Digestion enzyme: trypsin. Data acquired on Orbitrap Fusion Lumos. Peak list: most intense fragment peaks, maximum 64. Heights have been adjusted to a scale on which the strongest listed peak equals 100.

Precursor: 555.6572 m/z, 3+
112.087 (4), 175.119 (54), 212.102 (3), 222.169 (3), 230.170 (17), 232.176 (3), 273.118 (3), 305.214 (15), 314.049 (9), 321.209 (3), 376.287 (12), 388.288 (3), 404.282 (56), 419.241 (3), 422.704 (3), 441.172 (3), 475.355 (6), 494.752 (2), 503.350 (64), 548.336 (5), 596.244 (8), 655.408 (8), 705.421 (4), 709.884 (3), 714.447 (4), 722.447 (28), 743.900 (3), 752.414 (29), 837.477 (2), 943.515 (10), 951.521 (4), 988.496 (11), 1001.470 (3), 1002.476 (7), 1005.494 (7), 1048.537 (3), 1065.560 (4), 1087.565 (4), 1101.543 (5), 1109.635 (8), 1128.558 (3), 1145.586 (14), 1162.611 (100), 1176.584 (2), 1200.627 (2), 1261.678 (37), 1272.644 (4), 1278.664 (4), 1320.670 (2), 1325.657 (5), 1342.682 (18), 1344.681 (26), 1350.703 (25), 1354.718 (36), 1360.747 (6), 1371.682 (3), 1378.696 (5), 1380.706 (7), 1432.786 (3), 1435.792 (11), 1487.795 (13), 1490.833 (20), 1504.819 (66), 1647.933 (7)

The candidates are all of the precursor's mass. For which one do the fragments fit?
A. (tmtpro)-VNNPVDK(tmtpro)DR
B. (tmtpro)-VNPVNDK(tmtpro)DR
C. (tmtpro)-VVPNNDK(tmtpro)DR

(tmtpro)-VVPNNDK(tmtpro)DR, candidate C.

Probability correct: 99%
Matched peaks: 112.087 is imm(R-NH3) | 175.119 is y1 | 212.102 is internal-PN | 273.118 is y2-NH3 | 305.214 is whole tag | 376.287 is a1 | 404.282 is b1 | 419.241 is y4(2+) | 441.172 is internal-PNND | 475.355 is a2 | 503.350 is b2 | 548.336 is internal-DK(tmtpro) | 705.421 is y3-NH3 | 714.447 is b4 | 722.447 is y3 | 837.477 is y4 | 943.515 is b6 | 951.521 is y5 | 988.496 is internal-PNNDK(tmtpro)D | 1048.537 is y6-NH3 | 1065.560 is y6 | 1145.586 is y7-NH3 | 1162.611 is y7 | 1261.678 is y8 | 1490.833 is b8